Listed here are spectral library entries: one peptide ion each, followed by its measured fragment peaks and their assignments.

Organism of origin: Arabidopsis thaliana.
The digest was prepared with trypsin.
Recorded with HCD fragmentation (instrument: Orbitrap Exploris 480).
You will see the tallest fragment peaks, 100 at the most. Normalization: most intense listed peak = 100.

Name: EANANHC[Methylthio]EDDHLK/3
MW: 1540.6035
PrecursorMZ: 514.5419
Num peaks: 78
129.103 47 y1-H2O
130.086 22 y1-NH3
147.113 36 y1
155.082 100
158.092 9 int. AN-CO
164.881 5
166.062 5
169.061 7
173.092 34 a2
175.119 8
183.077 39 b2-H2O
186.087 14 int. AN
189.101 4
201.087 5 b2
221.916 4
227.287 21
227.304 22
233.935 4
234.087 6
234.301 4
251.150 12 int. HL
252.097 6
256.645 7 y4(2+)
260.197 22 y2
286.016 4
290.146 5
297.120 39 b3-H2O
346.698 4
375.143 5
375.172 4
383.418 5
397.255 17 y3
422.495 5
431.157 5
449.133 9
454.172 5
460.179 5
462.144 4
469.212 7
470.656 6
482.267 10
486.243 36
489.644 4
496.253 5
496.301 5
503.199 11
512.283 14 y4
512.702 10 y8-H2O(2+)
521.708 37 y8(2+)
527.680 6
533.663 7
541.676 8
561.703 15
570.216 10 y9-NH3(2+)
578.729 14 y9(2+)
583.721 8
596.731 6
605.734 7 y10-NH3(2+)
614.247 17 y10(2+)
617.286 9
619.239 10
627.308 10 y5
645.245 5
646.162 6
653.749 9
654.244 16
662.757 20 y11-NH3(2+)
667.744 5
671.268 14 y11(2+)
676.755 17
698.278 9 y12-NH3(2+)
706.786 7 y12(2+)
756.345 10 y6
891.357 5
905.352 35 y7
945.281 7
1042.412 13 y8
1111.329 7
Confidence in the match: 0.99

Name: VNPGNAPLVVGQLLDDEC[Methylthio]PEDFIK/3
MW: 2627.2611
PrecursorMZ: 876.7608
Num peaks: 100
120.081 16 imm(F)
129.103 17 y1-H2O
130.087 23 y1-NH3
136.076 28
147.113 39 y1
155.082 7 int. PG
157.098 8 int. VG
169.062 9
169.098 12 int. AP
174.125 10
183.114 7
183.150 7 int. PL-CO
186.088 47 int. NA
186.124 10 a2
197.093 19 b2-NH3
199.181 9
200.140 12
211.145 12 int. PL
214.119 44 b2
214.156 7
227.104 6 int. PE
227.286 12
227.302 32
228.135 6
245.078 8 int. DE
260.198 14 y2
269.125 37 int. NPG
285.157 39 int. VGQ
299.172 21 int. GQL
310.214 20 int. PLV
312.168 8
325.188 6
340.163 46 int. PGNA
342.131 31 int. PED
342.204 8 int. LLD
344.146 7 int. LDD
360.105 7 int. DDE
374.699 6 y6(2+)
398.243 7 int. VGQL
407.267 19 y3
409.283 12 int. PLVV
431.745 14
437.181 7
437.218 8 int. PGNAP
439.234 7
454.206 9
460.244 9
461.206 6
465.212 6 b5-NH3
481.278 14
482.237 6 b5
483.330 7
489.199 17 int. PEDF
491.129 9 int. DEC[Methylthio]P
522.296 22 y4
523.804 15
533.273 11
536.249 26 b6-NH3
550.302 26 int. PGNAPL
553.274 33 b6
574.289 7
575.364 7
593.295 8
594.364 11 int. PLVVGQ
602.289 11
621.379 6
632.343 13
649.369 44
707.450 13
731.411 9
746.386 13 b8-NH3
748.380 73
763.413 34 b8
805.464 7
833.449 11
845.457 24 b9-NH3
862.481 45 b9
881.413 6
897.386 48 y7
916.503 7
933.521 23
944.510 10
961.537 15
989.455 14
997.295 6
1008.429 7 y8-H2O
1026.426 30 y8
1038.497 6
1046.603 15
1110.383 7
1141.457 29 y9
1146.634 12 b12
1175.639 10
1184.568 19
1238.478 7 y10-H2O
1239.477 7 y10-H2O M+1
1256.485 100 y10
1369.570 78 y11
1482.654 21 y12
1667.745 20 y14
Confidence in the match: 0.99